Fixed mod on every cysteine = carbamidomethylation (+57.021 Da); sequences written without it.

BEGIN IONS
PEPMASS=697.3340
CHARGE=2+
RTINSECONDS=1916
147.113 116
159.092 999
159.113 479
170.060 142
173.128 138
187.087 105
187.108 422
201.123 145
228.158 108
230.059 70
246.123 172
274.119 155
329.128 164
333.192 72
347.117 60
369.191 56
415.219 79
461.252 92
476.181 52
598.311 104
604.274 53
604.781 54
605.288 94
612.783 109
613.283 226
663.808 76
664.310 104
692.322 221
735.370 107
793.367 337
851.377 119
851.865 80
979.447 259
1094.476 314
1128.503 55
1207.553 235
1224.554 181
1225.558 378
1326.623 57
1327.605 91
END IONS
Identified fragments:
y1	147.113
y5	605.288
y6	692.322
y7	793.367
y8	979.447
y9	1094.476
y10	1207.553
b2	187.108
b4	415.219
a2	159.113
W immonium	159.092
Best candidate: SVLDWTSSNQEK - secure
Monoisotopic mass: 1392.6521 Da; Intensity explained: 52%; Cleavages seen: 7 of 11; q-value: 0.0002; Measured neutral mass: 1392.653 Da; Residues the ladder does not order: S1-V2, S8-E11

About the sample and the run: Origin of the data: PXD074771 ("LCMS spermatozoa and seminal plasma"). Sample: Equus caballus. Conditions of this sample: material: spermatozoa (semen pellet). The peptides result from digestion with trypsin. Spectra were acquired by HCD fragmentation; the instrument was Q Exactive HF.